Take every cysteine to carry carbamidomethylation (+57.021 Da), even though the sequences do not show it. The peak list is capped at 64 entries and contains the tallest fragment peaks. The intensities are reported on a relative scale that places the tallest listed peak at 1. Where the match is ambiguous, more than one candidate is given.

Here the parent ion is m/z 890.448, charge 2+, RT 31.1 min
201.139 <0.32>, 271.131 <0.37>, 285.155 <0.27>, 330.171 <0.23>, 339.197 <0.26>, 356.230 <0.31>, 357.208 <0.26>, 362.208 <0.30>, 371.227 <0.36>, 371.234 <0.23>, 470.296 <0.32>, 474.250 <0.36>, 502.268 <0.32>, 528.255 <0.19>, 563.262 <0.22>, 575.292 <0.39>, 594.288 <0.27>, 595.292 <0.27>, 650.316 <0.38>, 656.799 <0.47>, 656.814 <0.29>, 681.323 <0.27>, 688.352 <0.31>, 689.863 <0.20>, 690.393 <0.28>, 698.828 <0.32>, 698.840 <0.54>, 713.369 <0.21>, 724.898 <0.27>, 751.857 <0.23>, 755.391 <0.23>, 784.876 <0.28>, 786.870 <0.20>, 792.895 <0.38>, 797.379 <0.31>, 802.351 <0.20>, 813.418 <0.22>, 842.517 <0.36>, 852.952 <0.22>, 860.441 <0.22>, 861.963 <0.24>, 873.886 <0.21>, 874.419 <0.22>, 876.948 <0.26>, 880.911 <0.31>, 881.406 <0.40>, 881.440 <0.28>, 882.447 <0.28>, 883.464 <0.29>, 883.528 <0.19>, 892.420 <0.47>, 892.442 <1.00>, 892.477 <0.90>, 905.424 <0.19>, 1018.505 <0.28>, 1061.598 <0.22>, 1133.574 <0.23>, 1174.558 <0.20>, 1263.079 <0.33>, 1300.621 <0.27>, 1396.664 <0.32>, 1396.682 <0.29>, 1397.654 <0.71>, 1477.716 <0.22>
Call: GVNIPSGHLSTENPTEK (confidence 90%)
Modified residues: none
Formula: C75H122N22O28
Theoretical neutral mass: 1778.8799 Da
Bonds covered: 6 of 16
Taxon: Candidatus Lokiarchaeum
Stretches of unproven order: G1-N3, S6-H8, S10-N13, P14-K17
Fragment assignments: y4 = 474.250 | y12++ = 650.316 | y13++ = 698.840 | y14++ = 755.391 | prec-H2O++ = 881.440 | y8 = 905.424 | y9 = 1018.505 | y13 = 1396.664

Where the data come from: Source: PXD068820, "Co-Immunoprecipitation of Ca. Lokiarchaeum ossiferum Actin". The analysed material came from Candidatus Lokiarchaeum ossiferum. The sample: material: formaldehyde-crosslinked cell lysate; treatment: IgG beads (control); extract: immunoprecipitation, on-bead digest. The protease here was trypsin. What were the spectra measured on? timsTOF HT.